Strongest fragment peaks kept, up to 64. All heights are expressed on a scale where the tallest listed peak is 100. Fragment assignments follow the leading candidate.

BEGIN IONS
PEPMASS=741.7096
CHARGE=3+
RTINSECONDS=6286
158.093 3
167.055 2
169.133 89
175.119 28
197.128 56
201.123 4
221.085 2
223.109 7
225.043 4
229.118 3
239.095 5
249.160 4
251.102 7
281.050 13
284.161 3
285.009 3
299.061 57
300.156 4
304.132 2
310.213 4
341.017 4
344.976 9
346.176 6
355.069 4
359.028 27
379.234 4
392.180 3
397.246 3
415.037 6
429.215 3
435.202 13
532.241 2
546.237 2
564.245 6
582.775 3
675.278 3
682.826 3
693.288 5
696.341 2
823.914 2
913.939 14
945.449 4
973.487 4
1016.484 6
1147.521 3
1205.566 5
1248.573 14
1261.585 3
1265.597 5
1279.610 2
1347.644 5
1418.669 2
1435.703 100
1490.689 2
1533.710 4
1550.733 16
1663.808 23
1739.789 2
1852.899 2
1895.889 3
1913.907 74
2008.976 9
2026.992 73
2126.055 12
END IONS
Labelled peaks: 175.119 -> y1 +R | 435.202 -> y3 +ME | 564.245 -> y4 +E | 693.288 -> y5 +E | 582.775 -> y9++ | 1265.597 -> y10 +T | 1435.703 -> y12 +AV | 1550.733 -> y13 +D | 1663.808 -> y14 +I | 913.939 -> y15++ +Y | 1913.907 -> y16 +S | 2026.992 -> y17 +I | 2126.055 -> y18 +V | 197.128 -> b2 +PV | 310.213 -> b3 +I | 397.246 -> b4 +S | 158.093 -> y1-NH3 | 546.237 -> y4-H2O | 675.278 -> y5-H2O | 945.449 -> y7-NH3 | 1016.484 -> y8-NH3 | 1147.521 -> y9-NH3 | 1248.573 -> y10-NH3 | 1347.644 -> y11-NH3 | 1418.669 -> y12-NH3 | 1533.710 -> y13-NH3 | 1895.889 -> y16-H2O | 2008.976 -> y17-H2O | 379.234 -> b4-H2O | 169.133 -> a2 | 201.123 -> int(IS) | 223.109 -> int(SY-CO) | 229.118 -> int(ID) | 251.102 -> int(SY) | 300.156 -> int(IDA) | 304.132 -> int(TMA) | 392.180 -> int(YID)
Proposed peptide: PVISYIDAVTMAIREEMER
Certainty: confident
Modifications: none
Molecular formula: C96H159N25O31S2
Monoisotopic mass: 2222.1075 Da
Explained intensity: 77%
Bond coverage: 13 of 18
Source protein: 2-oxoisovalerate dehydrogenase subunit beta (bfmBAB, A0A0B6AMB3)
Residues: 2-20

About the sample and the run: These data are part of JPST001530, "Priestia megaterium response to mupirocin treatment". Biological source: Priestia megaterium NBRC 15308 = ATCC 14581. The sample: strain: NBRC 15308 (ATCC 14581). The peptides result from digestion with trypsin. The measurements were made on Q Exactive.